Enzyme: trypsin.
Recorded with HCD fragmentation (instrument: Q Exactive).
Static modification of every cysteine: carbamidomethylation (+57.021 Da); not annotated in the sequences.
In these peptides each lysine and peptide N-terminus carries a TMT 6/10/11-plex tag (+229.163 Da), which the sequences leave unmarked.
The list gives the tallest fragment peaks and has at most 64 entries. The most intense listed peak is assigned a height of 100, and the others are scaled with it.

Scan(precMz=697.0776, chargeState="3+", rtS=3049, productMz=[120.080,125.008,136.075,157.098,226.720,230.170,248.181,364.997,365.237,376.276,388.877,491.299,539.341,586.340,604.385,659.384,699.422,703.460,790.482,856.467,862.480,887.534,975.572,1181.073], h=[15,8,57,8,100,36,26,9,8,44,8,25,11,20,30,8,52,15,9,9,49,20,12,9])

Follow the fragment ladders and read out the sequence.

The neutral mass is 2088.211 Da for the 3+ precursor at m/z 697.0776.

From the C-terminus, the y series, with water plus one proton (19.018) as its origin:
y1 376.276: +357.258 = K(+229.16)
y2 491.299: +115.023 = D
y3 604.385: +113.086 = L/I
y4 703.460: +99.075 = V
y5 790.482: +87.022 = S
y6 887.534: +97.052 = P
Spacing between the final y ion and MH+: 1201.68 = an open gap

Here is the b series, read from the N-terminus and starting from a proton (1.007):
b ion 586.340: +585.333 = an open gap
b ion 699.422: +113.082 = L/I
b ion 862.480: +163.058 = Y
b ion 975.572: +113.092 = L/I

Joining the ladders at b 975.572 and y 887.534: 227.12 = perhaps A + R, or L/I + N, or Q + V (order unknown)

From these steps alone: {585.333}LYL{227.12}PSVLDK. L = Leu or Ile.

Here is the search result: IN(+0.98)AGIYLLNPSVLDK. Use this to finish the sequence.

- (+229.16)-IN(+0.98)AG: calculated 585.333, observed 585.333
- LN: calculated 227.127, observed 227.12
Its calculated mass is 2088.224 Da, and the precursor gives 2088.211.

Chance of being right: 95%
Assigned peaks: immonium Y 136.075, whole tag 230.170, y1 376.276, y2 491.299, b4 586.340, y3 604.385, b5 699.422, y4 703.460, y5 790.482, b6 862.480, y6 887.534, b7 975.572